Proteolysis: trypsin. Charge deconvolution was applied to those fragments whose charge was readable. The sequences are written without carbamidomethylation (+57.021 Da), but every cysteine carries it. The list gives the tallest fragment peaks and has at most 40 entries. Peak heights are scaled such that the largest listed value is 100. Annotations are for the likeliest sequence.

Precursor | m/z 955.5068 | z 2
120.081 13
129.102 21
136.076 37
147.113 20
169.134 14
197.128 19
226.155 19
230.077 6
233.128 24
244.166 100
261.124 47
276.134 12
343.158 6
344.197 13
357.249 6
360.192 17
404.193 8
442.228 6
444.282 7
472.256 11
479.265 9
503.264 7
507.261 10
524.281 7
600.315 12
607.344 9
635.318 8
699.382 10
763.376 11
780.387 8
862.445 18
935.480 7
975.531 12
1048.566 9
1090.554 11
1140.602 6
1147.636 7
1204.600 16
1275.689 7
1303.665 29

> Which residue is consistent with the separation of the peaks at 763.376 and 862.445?
Gap of 99.069 observed, consistent with residue mass 99.068 for valine (V).

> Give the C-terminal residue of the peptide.
That is lysine (K).

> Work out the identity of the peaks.
120.081 F immonium
129.102 y1-H2O
136.076 Y immonium
147.113 y1
169.134 internal PV-CO
197.128 internal PV
226.155 y2-H2O
230.077 internal DN
233.128 a2
244.166 y2
261.124 b2
276.134 internal FQ
343.158 internal IDN
344.197 internal PVF
357.249 y3
360.192 b3
404.193 internal FQQ
442.228 internal VIDN
444.282 y4
472.256 internal PVFQ
479.265 a4
503.264 internal VFQQ
507.261 b4
600.315 internal PVFQQ
607.344 y5
635.318 b5
699.382 internal PVFQQV
763.376 b6
862.445 b7
935.480 y8
975.531 b8
1048.566 y9
1090.554 b9
1147.636 y10
1204.600 b10
1275.689 y11
1303.665 b11

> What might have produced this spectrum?
YPVFQQVIDNVYSIPK
Certainty: 90%
Next best: PYVFQQVIDNVYSIPK (prob. 10%)
These differ by one swap of neighbours.

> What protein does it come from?
glutathione transferase (LOC118272015, A0A9R0EM50, Spodoptera frugiperda), residues 176 to 191 (not unique: other genes encoding it, 2).

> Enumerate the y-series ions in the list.
y1, y2, y3, y4, y5, y8, y9, y10 and y11.

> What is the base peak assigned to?
At m/z 244.166: y2, corresponding to the last 2 residues (PK), charge 1+.

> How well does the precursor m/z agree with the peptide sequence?
Since the calculated m/z is 955.5066, the error works out to +0.3 ppm.